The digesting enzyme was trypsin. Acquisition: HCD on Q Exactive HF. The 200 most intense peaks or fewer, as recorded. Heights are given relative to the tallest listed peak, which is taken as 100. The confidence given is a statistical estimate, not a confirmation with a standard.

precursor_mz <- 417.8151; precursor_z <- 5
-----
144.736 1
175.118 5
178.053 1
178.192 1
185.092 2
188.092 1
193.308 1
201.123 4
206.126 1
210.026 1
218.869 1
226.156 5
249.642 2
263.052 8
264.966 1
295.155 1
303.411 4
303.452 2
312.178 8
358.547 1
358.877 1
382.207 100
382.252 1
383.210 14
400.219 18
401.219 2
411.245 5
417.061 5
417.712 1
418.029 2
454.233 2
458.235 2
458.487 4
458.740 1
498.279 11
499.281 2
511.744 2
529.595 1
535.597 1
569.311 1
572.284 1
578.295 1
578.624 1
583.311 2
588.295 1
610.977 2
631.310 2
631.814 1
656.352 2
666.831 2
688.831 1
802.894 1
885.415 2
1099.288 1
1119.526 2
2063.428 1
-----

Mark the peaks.
175.118 y1 +R | 312.178 y2 +H | 411.245 y3 +V | 206.126 y3(2+) | 498.279 y4 +S | 249.642 y4(2+) | 569.311 y5 +A | 656.352 y6 +S | 885.415 y9 +GGD | 511.744 y10(2+) +H | 1119.526 y11 +P | 688.831 y13(2+) +EK | 802.894 y15(2+) +DI | 535.597 y15(3+) | 578.295 y16(3+) +K | 185.092 b2 +[Acetyl]-AA | 295.155 y2-NH3 | 583.311 internal-PKDIE | 499.281 y4 isotope

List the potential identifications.
[Acetyl]-AAAPKDIEKPHGGDSASVHR
P(correct): 99%
Other candidates: n/a

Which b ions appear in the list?
b2.